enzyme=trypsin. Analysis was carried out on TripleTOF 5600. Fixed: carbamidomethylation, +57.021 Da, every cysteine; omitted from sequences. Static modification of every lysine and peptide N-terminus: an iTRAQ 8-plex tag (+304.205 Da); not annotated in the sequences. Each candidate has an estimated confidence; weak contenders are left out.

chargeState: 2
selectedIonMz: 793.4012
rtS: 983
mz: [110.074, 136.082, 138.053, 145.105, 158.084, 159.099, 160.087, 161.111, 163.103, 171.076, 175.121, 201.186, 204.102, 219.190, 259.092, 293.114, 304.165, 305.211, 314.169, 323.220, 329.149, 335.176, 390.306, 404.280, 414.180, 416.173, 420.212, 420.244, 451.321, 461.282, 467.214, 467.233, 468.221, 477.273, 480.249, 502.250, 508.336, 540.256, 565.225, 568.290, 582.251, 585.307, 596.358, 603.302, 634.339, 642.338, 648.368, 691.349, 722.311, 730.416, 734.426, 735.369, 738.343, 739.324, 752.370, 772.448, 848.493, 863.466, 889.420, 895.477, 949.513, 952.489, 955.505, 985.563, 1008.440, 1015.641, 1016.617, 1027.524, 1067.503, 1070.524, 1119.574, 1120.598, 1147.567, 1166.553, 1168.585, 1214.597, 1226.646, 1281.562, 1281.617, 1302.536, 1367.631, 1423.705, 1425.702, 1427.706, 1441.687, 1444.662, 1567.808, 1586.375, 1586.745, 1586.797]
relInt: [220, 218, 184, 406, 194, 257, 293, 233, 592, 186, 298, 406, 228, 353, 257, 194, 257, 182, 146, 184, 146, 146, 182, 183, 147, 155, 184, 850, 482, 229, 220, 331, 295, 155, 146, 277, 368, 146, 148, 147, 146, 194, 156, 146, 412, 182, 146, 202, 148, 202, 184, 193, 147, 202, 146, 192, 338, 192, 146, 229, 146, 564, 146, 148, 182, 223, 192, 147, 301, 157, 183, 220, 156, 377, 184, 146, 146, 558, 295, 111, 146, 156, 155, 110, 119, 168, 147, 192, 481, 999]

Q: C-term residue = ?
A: Arginine (R).

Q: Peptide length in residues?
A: Peptide length = 11 residues.

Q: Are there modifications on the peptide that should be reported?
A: Modified: yes (deamidation on N8).

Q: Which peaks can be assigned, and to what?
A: 175.121 is y1, 304.165 is y2, 467.233 is y3, 582.251 is y4, 738.343 is y6, 952.489 is y8, 1067.503 is y9, 1166.553 is y10, 420.244 is b1, 634.339 is b3, 735.369 is b4, 1119.574 is b8, 565.225 is y4-NH3, 468.221 is y8-NH3^2, 305.211 is whole tag

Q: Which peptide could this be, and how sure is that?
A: {"DVDTLGVN[Deamidated]YER": "confident"}

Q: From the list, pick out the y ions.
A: y1, y2, y3, y4, y6, y8, y9 and y10.

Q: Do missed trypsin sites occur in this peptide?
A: No, none.